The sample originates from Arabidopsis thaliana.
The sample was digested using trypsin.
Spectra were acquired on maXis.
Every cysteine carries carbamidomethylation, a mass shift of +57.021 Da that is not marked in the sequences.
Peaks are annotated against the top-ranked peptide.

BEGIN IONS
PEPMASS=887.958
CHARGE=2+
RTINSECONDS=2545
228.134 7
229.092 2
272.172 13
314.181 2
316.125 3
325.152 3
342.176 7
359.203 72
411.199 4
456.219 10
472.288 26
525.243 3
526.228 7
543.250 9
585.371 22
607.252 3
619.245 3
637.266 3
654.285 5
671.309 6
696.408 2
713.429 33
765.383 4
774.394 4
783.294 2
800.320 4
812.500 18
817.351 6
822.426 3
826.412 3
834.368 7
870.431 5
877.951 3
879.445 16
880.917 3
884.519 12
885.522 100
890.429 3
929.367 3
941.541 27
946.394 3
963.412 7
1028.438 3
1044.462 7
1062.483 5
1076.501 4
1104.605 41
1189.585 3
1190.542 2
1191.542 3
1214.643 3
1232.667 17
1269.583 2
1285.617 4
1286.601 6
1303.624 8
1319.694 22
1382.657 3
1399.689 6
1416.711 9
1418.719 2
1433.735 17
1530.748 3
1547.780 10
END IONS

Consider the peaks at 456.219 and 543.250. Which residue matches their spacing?
A gap of 87.031 fits serine (S), residue mass 87.032.

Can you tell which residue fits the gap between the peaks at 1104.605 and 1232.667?
The gap is 128.062, which matches glutamine (Q), residue mass 128.059.

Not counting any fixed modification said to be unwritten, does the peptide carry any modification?
None to report.

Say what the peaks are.
  272.17 y2 +PR
  359.20 y3 +S
  472.29 y4 +I
  585.37 y5 +I
  713.43 y6 +Q
  812.50 y7 +V
  941.54 y8 +E
  1104.61 y9 +Y
  1232.67 y10 +Q
  1319.69 y11 +S
  1433.74 y12 +N
  1547.78 y13 +N
  774.39 y13^2
  228.13 b2 +NL
  342.18 b3 +N
  456.22 b4 +N
  543.25 b5 +S
  671.31 b6 +Q
  834.37 b7 +Y
  963.41 b8 +E
  1062.48 b9 +V
  1190.54 b10 +Q
  1303.62 b11 +I
  1416.71 b12 +I
  696.41 y6-NH3
  1214.64 y10-H2O
  1530.75 y13-NH3
  765.38 y13-H2O^2
  822.43 y14-NH3^2
  325.15 b3-NH3
  525.24 b5-H2O
  526.23 b5-NH3
  654.29 b6-NH3
  817.35 b7-NH3
  946.39 b8-NH3
  1285.62 b11-H2O
  1286.60 b11-NH3
  1399.69 b12-NH3
  314.18 a3
  879.45 prec-NH3^2
  229.09 int(NN)
  316.13 int(NNS)
  1191.54 b10+i

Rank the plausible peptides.
1) NLNNSQYEVQIISPR, 99%

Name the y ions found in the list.
y2, y3, y4, y5, y6, y7, y8, y9, y10, y11, y12 and y13.

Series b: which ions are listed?
b2, b3, b4, b5, b6, b7, b8, b9, b10, b11 and b12.